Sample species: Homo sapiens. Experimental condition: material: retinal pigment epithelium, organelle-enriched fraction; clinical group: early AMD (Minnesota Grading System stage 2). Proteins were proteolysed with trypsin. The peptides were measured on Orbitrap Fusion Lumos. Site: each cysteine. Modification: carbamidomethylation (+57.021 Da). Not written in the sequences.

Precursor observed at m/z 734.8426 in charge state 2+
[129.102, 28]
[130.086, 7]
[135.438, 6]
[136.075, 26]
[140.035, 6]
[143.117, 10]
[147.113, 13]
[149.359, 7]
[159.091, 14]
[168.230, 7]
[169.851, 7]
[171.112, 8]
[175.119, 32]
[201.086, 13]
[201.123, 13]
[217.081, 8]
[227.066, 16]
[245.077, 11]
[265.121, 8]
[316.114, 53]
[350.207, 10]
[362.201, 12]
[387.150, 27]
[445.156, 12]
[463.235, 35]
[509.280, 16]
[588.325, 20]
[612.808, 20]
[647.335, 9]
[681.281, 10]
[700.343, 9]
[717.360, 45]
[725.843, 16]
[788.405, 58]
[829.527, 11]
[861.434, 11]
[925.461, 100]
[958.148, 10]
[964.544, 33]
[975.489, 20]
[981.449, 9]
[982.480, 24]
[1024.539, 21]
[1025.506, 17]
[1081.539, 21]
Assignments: {"y1+ +R": 175.119, "y4+ +NWL": 588.325, "y5+ +E": 717.360, "y6+ +A": 788.405, "y7+ +H": 925.461, "y7++": 463.235, "y8+ +V": 1024.539, "y10++ +AE": 612.808, "b2+ +ED": 245.077, "b3+ +A": 316.114, "b4+ +E": 445.156, "b6+ +VH": 681.281, "y5-NH3+": 700.343, "b2-H2O+": 227.066, "a2+": 217.081, "parent-H2O++": 725.843, "internal-AE": 201.086, "immonium W": 159.091}
ID: EDAEVHAENWLR
Estimated confidence: 99%
Chemical formula: C63H93N19O22
Theoretical neutral mass: 1467.6743 Da
Precursor mass error: -2.5 ppm
Backbone bonds with an ion: 8 of 11
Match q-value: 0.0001
Neutral mass: 1467.671 Da
Termini: one end was not made by the enzyme
Stretches of unproven order: E1-D2, N9-L11